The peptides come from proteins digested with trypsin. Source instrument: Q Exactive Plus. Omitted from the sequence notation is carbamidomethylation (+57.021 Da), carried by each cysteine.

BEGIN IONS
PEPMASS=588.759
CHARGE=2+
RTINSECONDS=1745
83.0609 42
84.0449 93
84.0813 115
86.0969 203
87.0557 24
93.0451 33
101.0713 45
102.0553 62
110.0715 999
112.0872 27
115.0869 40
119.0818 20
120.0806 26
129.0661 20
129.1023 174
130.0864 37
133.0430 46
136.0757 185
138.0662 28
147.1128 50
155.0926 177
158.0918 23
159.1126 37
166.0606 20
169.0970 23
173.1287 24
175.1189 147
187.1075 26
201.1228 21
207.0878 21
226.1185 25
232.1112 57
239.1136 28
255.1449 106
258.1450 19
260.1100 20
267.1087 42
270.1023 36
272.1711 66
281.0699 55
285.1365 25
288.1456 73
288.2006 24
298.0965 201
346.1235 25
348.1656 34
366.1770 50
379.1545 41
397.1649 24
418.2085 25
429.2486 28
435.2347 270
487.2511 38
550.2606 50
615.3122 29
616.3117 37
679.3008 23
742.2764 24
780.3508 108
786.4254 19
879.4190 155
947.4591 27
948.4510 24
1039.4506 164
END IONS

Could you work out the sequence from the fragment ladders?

Precursor at m/z 588.759 and 2+, hence neutral mass 1175.503 Da.

From the C-terminus, the y series, with water plus one proton (19.018) as its origin:
y1 175.1189: +156.1011 = R
y2 272.1711: +97.0522 = P
y3 435.2347: +163.0636 = Y
y4 550.2606: +115.0259 = D
y5 679.3008: +129.0402 = E
y6 780.3508: +101.0500 = T
y7 879.4190: +99.0682 = V
y8 1039.4506: +160.0316 = C(+57.02)
Difference between MH+ and the last y ion: 137.06 = H

In the b series, reading runs from the N-terminus and begins at a proton (1.007):
b2 298.0965: +297.0892 = a gap that may be C(+57.02) + H (this step gives no order)
b3 397.1649: +99.0684 = V
b? 742.2764: +345.1115 = an open gap
Remaining mass between the last b ion and MH+ - H2O: 416.22 = an open gap

Match = HCVTEDYPR, mass (calc.) = 1175.503 Da.

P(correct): 99%
Ion assignments:
mz,ion
175.1189,y1
272.1711,y2
435.2347,y3
550.2606,y4
679.3008,y5
780.3508,y6
879.4190,y7
1039.4506,y8
298.0965,b2
397.1649,b3
742.2764,b6
158.0918,y1-NH3
255.1449,y2-NH3
418.2085,y3-NH3
379.1545,b3-H2O
270.1023,a2
173.1287,VT-CO internal
201.1228,VT internal
346.1235,TED internal
84.0449,imm E-H2O
102.0553,imm E
110.0715,imm H
112.0872,imm R-NH3
133.0430,imm C(cam)
136.0757,imm Y